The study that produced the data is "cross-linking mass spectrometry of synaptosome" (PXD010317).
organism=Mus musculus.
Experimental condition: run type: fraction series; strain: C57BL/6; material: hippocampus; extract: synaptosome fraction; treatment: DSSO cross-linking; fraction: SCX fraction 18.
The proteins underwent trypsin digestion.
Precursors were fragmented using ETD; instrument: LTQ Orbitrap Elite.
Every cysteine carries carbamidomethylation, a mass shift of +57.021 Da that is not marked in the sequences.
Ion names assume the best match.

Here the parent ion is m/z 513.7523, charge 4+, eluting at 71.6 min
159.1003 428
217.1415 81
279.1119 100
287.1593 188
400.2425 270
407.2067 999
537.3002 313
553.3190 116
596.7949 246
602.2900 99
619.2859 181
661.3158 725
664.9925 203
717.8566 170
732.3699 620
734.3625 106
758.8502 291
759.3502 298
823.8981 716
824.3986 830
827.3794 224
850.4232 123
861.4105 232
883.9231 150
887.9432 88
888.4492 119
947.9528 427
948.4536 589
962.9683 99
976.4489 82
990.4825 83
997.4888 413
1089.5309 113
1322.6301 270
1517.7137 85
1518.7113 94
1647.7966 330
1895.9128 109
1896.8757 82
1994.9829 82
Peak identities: 159.1003 z1 | 279.1119 c2 | 287.1593 z2 | 400.2425 z3 | 407.2067 c3 | 537.3002 z4 | 553.3190 y4 | 596.7949 z10^2 | 602.2900 c10^2 | 619.2859 c5 | 661.3158 z11^2 | 717.8566 z12^2 | 732.3699 c6 | 758.8502 c13^2 | 759.3502 c13^2 13C | 823.8981 z14^2 | 824.3986 z14^2 13C | 827.3794 c14^2 | 850.4232 z7 | 861.4105 c7 | 883.9231 c15^2 | 887.9432 z15^2 | 888.4492 z15^2 13C | 947.9528 c16^2 | 948.4536 c16^2 13C | 976.4489 c8 | 1089.5309 c9 | 1322.6301 z11+H | 1647.7966 z14+H
Proposed peptide: TCKDPIEDINSPEHIQR
P(correct): 0.99
Mods: only the fixed ones
Theoretical neutral mass: 2050.9742 Da
Precursor mass error: +2.9 ppm
Bond coverage: 12 of 16
Observed mass: 2050.980 Da
Order taken from the database: T1-C2, D4-P5, S11-E13